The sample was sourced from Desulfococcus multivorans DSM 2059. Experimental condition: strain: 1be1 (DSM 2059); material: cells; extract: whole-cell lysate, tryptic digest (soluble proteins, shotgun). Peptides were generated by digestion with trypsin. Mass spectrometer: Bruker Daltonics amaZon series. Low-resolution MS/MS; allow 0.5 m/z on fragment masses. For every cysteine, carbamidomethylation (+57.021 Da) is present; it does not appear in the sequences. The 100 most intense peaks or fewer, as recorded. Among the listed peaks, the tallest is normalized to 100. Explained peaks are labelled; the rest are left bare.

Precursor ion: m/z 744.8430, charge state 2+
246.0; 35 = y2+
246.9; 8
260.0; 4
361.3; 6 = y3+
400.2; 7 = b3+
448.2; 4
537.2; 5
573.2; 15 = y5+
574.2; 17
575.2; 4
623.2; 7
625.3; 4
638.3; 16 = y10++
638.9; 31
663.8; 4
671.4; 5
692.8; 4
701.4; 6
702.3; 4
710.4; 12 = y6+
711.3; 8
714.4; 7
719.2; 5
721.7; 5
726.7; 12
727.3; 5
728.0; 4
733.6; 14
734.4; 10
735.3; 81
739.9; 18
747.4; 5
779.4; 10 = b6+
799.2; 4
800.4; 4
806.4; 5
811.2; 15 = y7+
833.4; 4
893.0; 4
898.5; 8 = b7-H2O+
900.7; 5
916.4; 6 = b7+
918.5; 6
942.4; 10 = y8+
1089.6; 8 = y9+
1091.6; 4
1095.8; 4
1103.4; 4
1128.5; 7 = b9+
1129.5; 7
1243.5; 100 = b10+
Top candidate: NVWFMTHPDDAR (0.99)
PTMs: none; Formula: C66H93N19O19S; Theoretical neutral mass: 1487.6616 Da; Precursor mass error: +6.6 ppm; Cleavages seen: 8 of 11; Protein: FAD-dependent pyridine nucleotide-disulfide oxidoreductase (dsmv_2697, S7V3F7); Organism: Desulfococcus multivorans; Order taken from the database: N1-V2, P8-D9, A11-R12